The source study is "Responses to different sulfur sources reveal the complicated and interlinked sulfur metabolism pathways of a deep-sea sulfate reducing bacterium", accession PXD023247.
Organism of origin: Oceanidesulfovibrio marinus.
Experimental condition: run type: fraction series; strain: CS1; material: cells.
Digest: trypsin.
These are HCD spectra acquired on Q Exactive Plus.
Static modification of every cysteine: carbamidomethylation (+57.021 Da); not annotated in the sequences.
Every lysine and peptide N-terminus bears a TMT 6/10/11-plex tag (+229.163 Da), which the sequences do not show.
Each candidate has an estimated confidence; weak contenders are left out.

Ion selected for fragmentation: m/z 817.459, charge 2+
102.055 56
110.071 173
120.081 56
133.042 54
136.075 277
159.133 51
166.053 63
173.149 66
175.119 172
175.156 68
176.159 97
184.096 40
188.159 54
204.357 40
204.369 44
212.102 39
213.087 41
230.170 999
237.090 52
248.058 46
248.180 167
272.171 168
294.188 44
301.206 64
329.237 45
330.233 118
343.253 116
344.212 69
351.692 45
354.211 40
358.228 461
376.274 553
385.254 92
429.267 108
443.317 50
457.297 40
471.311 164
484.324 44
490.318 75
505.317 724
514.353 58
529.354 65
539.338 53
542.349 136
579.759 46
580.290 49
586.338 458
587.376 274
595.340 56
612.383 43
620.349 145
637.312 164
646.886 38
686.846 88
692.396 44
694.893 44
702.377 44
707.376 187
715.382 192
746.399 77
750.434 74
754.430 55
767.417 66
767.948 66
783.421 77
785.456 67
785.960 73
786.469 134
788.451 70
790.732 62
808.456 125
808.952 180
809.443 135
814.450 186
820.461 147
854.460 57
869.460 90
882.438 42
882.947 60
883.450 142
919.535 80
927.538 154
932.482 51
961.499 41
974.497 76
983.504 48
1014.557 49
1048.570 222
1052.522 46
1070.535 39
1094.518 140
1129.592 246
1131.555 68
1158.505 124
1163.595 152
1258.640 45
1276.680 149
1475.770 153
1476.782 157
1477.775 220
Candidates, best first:
#1 QIN(deam)EVLSDEK 0.99
Elemental formula: C65[13C]8H122N14[15N]2O25 | Matched intensity: 48% | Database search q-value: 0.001 | Protein match: Pyruvate:ferredoxin oxidoreductase (nifJ, A0ABX6NC80) | Position in protein: 890-899 | Organism: Oceanidesulfovibrio marinus | Neutral mass: 1632.903 Da | Residues the ladder does not order: none
Peak annotations: 102.055 imm. E; 230.170 whole tag; 330.233 a(1); 358.228 b(1); 376.274 y(1); 443.317 a(2); 471.311 b(2); 505.317 y(2); 586.338 b(3); 620.349 y(3); 707.376 y(4); 715.382 b(4); 808.456 precursor-H2O^2; 808.952 precursor-H2O^2 13C; 814.450 b(5); 820.461 y(5); 919.535 y(6); 927.538 b(6); 1014.557 b(7); 1048.570 y(7); 1129.592 b(8); 1163.595 y(8); 1258.640 b(9); 1276.680 y(9)